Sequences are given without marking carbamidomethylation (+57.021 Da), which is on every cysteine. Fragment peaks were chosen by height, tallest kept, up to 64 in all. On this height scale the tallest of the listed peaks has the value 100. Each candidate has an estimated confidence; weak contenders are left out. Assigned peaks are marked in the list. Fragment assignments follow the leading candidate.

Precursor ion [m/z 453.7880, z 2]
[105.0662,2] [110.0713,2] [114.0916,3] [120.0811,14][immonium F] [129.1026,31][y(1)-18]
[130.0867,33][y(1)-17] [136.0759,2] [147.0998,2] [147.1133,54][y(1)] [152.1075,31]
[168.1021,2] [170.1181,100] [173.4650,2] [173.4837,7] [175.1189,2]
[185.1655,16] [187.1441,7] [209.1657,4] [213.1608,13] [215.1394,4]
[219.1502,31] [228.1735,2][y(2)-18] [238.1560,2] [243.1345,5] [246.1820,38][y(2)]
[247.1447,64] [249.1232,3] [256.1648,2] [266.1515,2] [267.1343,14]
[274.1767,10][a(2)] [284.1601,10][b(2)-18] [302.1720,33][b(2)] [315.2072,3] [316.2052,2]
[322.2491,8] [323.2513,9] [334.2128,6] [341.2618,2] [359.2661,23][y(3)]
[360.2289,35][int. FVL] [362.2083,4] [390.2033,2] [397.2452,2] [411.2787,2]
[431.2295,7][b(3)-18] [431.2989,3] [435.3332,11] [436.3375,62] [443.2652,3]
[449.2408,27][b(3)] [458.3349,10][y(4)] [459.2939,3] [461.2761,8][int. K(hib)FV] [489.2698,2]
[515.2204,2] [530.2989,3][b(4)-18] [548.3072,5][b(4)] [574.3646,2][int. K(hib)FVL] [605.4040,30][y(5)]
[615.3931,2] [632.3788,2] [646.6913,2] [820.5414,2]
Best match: SK(hib)FVLVK [strong, 90%]
Calculated monoisotopic mass: 905.5586 Da
Precursor error: +3.1 ppm
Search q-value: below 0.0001
From protein: Endoplasmic reticulum resident protein 29 (Erp29, P57759)
Position in protein: 55-61
Organism: Mus musculus
Order not fixed by the main ion series: S1-K2

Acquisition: Material from Mus musculus was analysed. The protease used was trypsin. Precursors were fragmented using HCD; instrument: Q Exactive Plus.